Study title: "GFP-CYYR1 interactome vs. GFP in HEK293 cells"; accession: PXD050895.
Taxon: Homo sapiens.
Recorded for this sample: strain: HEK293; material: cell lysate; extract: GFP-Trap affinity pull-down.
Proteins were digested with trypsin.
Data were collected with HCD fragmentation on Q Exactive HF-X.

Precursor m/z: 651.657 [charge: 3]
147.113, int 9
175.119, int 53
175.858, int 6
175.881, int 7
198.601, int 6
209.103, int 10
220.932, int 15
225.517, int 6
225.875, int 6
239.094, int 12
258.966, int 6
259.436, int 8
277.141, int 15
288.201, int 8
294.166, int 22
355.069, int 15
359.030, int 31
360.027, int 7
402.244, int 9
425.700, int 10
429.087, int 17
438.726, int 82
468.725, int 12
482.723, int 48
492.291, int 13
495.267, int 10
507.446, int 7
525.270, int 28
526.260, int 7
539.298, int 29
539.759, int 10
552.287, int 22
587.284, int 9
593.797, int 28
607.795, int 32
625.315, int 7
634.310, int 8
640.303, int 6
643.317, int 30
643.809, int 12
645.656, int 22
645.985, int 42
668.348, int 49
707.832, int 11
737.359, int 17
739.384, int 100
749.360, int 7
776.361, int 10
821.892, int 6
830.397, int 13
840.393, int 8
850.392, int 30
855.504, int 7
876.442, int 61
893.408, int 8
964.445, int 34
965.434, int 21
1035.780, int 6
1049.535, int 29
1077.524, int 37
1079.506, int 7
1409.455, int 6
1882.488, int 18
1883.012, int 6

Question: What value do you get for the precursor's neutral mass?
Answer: Taking the proton mass 1.00728 off the m/z and then multiplying by 3 gives 1951.949 Da.

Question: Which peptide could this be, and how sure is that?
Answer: HRWPTGDNIHAEHQVR
How sure: 99%
Alternatives: n/a

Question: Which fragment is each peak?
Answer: 739.384 = y6; 438.726 = y7++; 876.442 = y7; 175.119 = y1; 668.348 = y5; 482.723 = b8++; 645.985 = p-NH3+++; 1077.524 = b9; 964.445 = b8; 607.795 = b10++; 850.392 = b7; 643.317 = b11++; 539.298 = y4; 294.166 = b2; 645.656 = p-H2O+++; 552.287 = y9++; 737.359 = y13++; 277.141 = b2-NH3; 830.397 = y14++; 707.832 = b12++; 425.700 = b7++; 776.361 = b13++; 495.267 = y8++; 209.103 = HA internal; 402.244 = y3; 840.393 = b14++; 634.310 = b11-H2O++; 821.892 = y14-NH3++